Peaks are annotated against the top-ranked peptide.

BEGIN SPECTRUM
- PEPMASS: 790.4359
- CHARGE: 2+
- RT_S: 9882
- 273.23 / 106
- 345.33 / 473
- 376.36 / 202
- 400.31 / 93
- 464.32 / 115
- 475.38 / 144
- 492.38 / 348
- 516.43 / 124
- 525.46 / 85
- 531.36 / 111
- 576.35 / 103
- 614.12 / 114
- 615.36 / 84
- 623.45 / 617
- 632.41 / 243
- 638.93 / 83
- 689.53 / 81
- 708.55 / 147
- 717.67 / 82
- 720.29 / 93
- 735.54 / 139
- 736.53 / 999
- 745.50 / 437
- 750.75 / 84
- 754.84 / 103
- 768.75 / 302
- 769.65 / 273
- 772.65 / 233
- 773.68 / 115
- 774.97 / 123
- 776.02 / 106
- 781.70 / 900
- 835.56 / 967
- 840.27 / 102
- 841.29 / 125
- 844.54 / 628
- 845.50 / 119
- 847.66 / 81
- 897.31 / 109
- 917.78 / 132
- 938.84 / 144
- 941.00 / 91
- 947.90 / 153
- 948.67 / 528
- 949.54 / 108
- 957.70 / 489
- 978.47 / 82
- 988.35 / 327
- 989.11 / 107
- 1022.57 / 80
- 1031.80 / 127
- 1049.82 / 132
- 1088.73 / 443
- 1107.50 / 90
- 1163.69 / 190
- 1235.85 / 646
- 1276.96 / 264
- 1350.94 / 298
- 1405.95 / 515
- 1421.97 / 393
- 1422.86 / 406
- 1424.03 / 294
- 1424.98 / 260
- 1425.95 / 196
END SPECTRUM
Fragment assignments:
| m/z | ion |
|---|---|
| 531.36 | y4 |
| 632.41 | y5 |
| 745.50 | y6 |
| 844.54 | y7 |
| 957.70 | y8 |
| 1088.73 | y9 |
| 1235.85 | y10 |
| 345.33 | b1 |
| 492.38 | b2 |
| 623.45 | b3 |
| 736.53 | b4 |
| 835.56 | b5 |
| 948.67 | b6 |
| 1049.82 | b7 |
| 1163.69 | b8 |
| 1276.96 | b9 |
| 1405.95 | b10 |
| 400.31 | y3-17 |
| 464.32 | a2 |
| 708.55 | a4 |
| 781.70 | prec-18^2 |
| 845.50 | y7 M+1 |
| 949.54 | b6 M+1 |
Peptide call: [TMT6plex]-DFMIVLTNLER [99%]
PTMs: a TMT 6/10/11-plex tag on the N-terminus; Theoretical neutral mass: 1578.8643 Da; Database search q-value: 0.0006; Protein match: Laminin subunit alpha-2 (Lama2, Q60675); Residues: 669-679; Order not shown by the fragments: none

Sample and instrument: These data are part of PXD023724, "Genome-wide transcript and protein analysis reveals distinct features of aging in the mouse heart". Sample: Mus musculus. Experimental condition: strain: Diversity Outbred; material: heart; mixed in run: 10 mice of ages 6, 12 and 18 months, both sexes. Protease for the digest: trypsin. Fragmentation by CID; spectra measured on Orbitrap Fusion. Fragment m/z values are accurate only to about 0.5.